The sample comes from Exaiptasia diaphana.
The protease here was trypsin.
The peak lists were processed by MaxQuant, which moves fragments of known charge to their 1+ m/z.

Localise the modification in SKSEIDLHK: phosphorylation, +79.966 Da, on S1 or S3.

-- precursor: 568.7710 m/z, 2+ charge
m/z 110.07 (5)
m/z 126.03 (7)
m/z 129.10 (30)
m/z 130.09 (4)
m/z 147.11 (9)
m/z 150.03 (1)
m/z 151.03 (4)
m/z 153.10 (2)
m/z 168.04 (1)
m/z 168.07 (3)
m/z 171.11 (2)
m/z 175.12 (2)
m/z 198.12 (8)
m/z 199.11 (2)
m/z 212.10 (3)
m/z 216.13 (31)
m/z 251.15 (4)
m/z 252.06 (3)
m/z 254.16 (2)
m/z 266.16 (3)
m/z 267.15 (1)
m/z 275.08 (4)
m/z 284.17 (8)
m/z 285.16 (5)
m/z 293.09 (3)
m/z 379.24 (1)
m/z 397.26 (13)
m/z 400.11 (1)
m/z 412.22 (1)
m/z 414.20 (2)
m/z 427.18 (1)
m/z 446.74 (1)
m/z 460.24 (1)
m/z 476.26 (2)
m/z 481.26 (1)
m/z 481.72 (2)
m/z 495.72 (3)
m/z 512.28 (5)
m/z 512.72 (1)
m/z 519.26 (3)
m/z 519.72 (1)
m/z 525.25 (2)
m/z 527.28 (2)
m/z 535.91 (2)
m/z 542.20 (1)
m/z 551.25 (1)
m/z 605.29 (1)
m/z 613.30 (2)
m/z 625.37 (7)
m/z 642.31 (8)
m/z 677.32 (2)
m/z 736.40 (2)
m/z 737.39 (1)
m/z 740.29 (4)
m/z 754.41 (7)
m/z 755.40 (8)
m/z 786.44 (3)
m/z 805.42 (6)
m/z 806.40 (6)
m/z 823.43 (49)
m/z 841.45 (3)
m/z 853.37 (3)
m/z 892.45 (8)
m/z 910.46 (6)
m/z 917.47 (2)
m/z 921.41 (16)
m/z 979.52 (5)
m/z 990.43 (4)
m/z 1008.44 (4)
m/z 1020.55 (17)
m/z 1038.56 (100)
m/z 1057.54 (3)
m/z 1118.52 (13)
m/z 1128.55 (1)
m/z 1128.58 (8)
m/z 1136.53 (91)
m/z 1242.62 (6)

b2 at 216.13, y8++ at 525.25 and y7 at 921.41 can be explained by S3 but not by S1. The peptide is SKS[Phospho]EIDLHK, with the modification on S3.

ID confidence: 99%
Peak labels:
110.07	imm. H
129.10	y1-H2O
130.09	y1-NH3
147.11	y1
198.12	b2-H2O
199.11	b2-NH3
216.13	b2
266.16	y2-H2O
267.15	y2-NH3
284.17	y2
285.16	b3-H3PO4
379.24	y3-H2O
397.26	y3
412.22	y7-H3PO4++
414.20	b4-H3PO4
476.26	y8-H3PO4++
495.72	b8++
512.28	y4
525.25	y8++
527.28	b5-H3PO4
625.37	y5
642.31	b6-H3PO4
736.40	y6-H2O
740.29	b6
754.41	y6
755.40	b7-H3PO4
823.43	y7-H3PO4
853.37	b7
892.45	b8-H3PO4
921.41	y7
990.43	b8
1136.53	precursor